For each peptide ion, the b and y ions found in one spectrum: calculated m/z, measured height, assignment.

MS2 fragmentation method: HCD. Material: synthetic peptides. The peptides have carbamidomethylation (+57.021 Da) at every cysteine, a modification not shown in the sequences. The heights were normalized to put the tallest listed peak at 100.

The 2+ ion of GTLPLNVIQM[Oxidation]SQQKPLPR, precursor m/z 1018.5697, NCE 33
175.119   15 = y1
272.172   37 = y2
369.213   10 = b4
385.256   5 = y3
482.309   100 = y4
610.404   26 = y5
671.369   8 = y11++
695.409   10 = b7
720.903   4 = y12++
738.462   12 = y6
777.919   12 = b14++
777.925   12 = y13++
808.493   4 = b8
866.521   10 = y7
882.987   59 = b16++
882.993   59 = y15++
936.551   5 = b9
939.535   8 = y16++
953.553   37 = y8
1100.588   20 = y9
1228.647   44 = y10
1341.731   49 = y11
1440.799   12 = y12
1554.831   16 = b14
1554.842   16 = y13
1667.926   7 = y14
1764.968   9 = b16
1764.979   9 = y15

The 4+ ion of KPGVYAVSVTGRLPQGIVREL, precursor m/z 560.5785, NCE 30
132.102   11 = y1
382.245   2 = b4
401.727   2 = b8++
456.269   2 = y8++
501.785   2 = b10++
516.314   5 = y4
545.308   4 = b5
616.345   27 = b6
619.372   30 = y11++
669.896   100 = y12++
686.420   4 = y6
715.414   14 = b7
719.430   23 = y13++
762.946   39 = y14++
802.446   11 = b8
901.514   3 = b9
911.531   2 = y8

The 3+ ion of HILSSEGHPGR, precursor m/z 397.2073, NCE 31
175.119   35 = y1
233.630   14 = y4++
251.150   30 = b2
329.193   100 = y3
370.178   13 = y7++
413.694   19 = y8++
470.236   13 = y9++
523.274   20 = y5
652.316   17 = y6
724.362   14 = b7
739.348   14 = y7
826.380   33 = y8

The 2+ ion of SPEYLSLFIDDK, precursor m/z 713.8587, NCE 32
147.113   15 = y1
185.092   73 = b2
262.140   54 = y2
314.135   100 = b3
377.167   54 = y3
475.763   1 = y8++
477.198   34 = b4
490.251   39 = y4
590.282   13 = b5
637.319   43 = y5
670.343   18 = y11++
677.314   3 = b6
750.403   21 = y6
790.398   2 = b7
837.435   71 = y7
937.467   1 = b8
950.519   49 = y8
1113.583   38 = y9
1165.578   1 = b10
1242.625   21 = y10
1339.678   1 = y11

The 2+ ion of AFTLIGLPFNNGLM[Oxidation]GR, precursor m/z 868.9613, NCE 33
175.119   17 = y1
219.113   25 = b2
320.160   42 = b3
433.245   15 = b4
511.248   13 = y9++
603.350   12 = b6
1021.488   100 = y9
1191.594   49 = y11
1304.678   18 = y12

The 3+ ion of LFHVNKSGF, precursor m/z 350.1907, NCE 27
166.086   12 = y1
199.613   1 = b3++
223.108   8 = y2
261.160   1 = b2
310.140   2 = y3
326.177   1 = y6++
394.706   100 = y7++
398.219   8 = b3
438.235   11 = y4
468.240   90 = y8++
497.287   1 = b4
552.278   25 = y5
611.330   1 = b5
651.346   55 = y6
788.405   5 = y7

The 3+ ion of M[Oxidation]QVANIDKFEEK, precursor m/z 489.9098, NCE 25
147.113   11 = y1
276.101   24 = b2
276.155   24 = y2
276.637   1 = y4++
340.684   12 = y5++
375.170   13 = b3
398.198   8 = y6++
405.198   3 = y3
446.207   4 = b4
454.740   11 = y7++
458.731   1 = b8++
511.761   15 = y8++
532.266   2 = b9++
547.280   95 = y9++
552.266   16 = y4
560.250   10 = b5
596.814   100 = y10++
660.843   16 = y11++
673.334   4 = b6
680.361   8 = y5
788.361   3 = b7
795.388   12 = y6
908.472   2 = y7
916.456   1 = b8
1022.515   2 = y8
1063.524   1 = b9
1093.552   1 = y9

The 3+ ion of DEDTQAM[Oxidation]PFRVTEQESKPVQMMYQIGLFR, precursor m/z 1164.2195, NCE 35
175.119   14 = y1
245.077   11 = b2
360.104   11 = b3
461.151   13 = b4
492.293   21 = y4
605.377   9 = y5
660.247   11 = b6
733.436   12 = y6
896.499   23 = y7
1027.539   18 = y8
1158.580   27 = y9
1286.638   27 = y10
1342.688   11 = y22++
1482.760   100 = y12

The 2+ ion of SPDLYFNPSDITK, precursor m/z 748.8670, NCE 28
147.113   8 = y1
185.092   15 = b2
248.160   16 = y2
300.119   86 = b3
361.245   9 = y3
413.203   59 = b4
461.237   3 = y8++
476.271   5 = y4
542.769   2 = y9++
563.304   4 = y5
576.266   33 = b5
599.311   1 = y10++
656.825   1 = y11++
660.356   68 = y6
705.351   25 = y12++
723.335   14 = b6
774.399   54 = y7
837.378   15 = b7
921.468   100 = y8
1084.531   86 = y9
1136.490   3 = b10
1197.615   16 = y10
1249.573   3 = b11
1312.642   16 = y11
1350.621   1 = b12

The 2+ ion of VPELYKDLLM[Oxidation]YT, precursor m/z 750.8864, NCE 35
120.066   36 = y1
197.128   100 = b2
283.129   59 = y2
326.171   100 = b3
430.164   13 = y3
439.255   47 = b4
602.318   24 = b5
845.440   38 = b7
899.454   16 = y7
958.524   80 = b8
1062.518   12 = y8
1071.609   27 = b9
1175.602   18 = y9
1218.644   11 = b10

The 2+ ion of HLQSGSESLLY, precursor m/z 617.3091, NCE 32
182.081   100 = y1
251.150   12 = b2
295.165   47 = y2
379.209   5 = b3
413.688   11 = b8++
470.230   12 = b9++
523.262   10 = b5
610.294   17 = b6
739.337   30 = b7
826.369   93 = b8
939.453   93 = b9
1052.537   22 = b10

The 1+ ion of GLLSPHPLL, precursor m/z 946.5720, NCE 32
284.197   15 = b3
342.239   73 = y3
479.298   22 = y4
576.350   50 = y5
605.341   100 = b6
702.393   24 = b7
815.477   22 = b8

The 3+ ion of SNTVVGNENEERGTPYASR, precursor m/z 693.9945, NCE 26
175.119   1 = y1
202.082   10 = b2
262.151   1 = y2
297.156   1 = y5++
303.130   11 = b3
333.188   1 = y3
402.198   6 = b4
454.241   1 = y8++
496.251   1 = y4
501.267   2 = b5
518.762   1 = y9++
558.288   1 = b6
583.283   1 = y10++
593.304   2 = y5
640.305   3 = y11++
704.826   3 = y12++
744.340   1 = b14++
751.373   1 = y7
761.848   7 = y13++
790.358   72 = y14++
839.893   100 = y15++
889.427   27 = y16++
907.474   1 = y8
939.951   18 = y17++
996.972   1 = y18++